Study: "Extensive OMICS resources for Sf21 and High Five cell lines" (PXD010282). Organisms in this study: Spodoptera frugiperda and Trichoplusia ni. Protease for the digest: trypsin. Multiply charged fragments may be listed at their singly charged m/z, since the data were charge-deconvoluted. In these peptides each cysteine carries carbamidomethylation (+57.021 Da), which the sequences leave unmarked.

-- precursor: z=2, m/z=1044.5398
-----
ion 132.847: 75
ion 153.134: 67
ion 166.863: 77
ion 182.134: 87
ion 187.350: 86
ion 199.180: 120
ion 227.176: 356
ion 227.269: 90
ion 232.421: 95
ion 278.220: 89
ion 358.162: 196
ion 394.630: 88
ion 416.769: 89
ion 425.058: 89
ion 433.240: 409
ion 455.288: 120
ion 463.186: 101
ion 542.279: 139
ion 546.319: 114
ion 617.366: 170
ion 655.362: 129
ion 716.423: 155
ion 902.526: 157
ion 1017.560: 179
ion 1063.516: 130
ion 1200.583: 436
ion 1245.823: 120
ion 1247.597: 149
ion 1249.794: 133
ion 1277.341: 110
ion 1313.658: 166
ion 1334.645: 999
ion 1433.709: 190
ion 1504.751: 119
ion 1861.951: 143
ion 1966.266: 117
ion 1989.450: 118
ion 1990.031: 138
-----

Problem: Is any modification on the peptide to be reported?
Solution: Yes. The peptide carries the following: deamidation on N11.

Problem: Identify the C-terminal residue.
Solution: K, lysine.

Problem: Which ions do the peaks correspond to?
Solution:
433.240	y(4)
546.319	y(5) +L
617.366	y(6) +A
716.423	y(7) +V
902.526	y(9) +SV
1017.560	y(10) +N[+0.9840]
1247.597	y(12) +DD
1334.645	y(13) +S
1433.709	y(14) +V
1504.751	y(15) +A
227.176	b(2) +LI
455.288	b(4) +VE
655.362	b(6) +EA
199.180	a(2)
358.162	internal VEE

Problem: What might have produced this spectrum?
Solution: LIVEEAVSDDN[+0.9840]SVVALSQAK
Certainty: 99%
Other possibilities: none

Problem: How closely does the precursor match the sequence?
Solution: +0.8 ppm, based on a calculated m/z of 1044.5390.

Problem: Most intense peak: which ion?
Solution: Assignment for m/z 1334.645: y(13), i.e. the last 13 residues (SDDNSVVALSQAK), charge 1+.

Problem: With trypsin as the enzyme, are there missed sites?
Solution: The peptide contains none.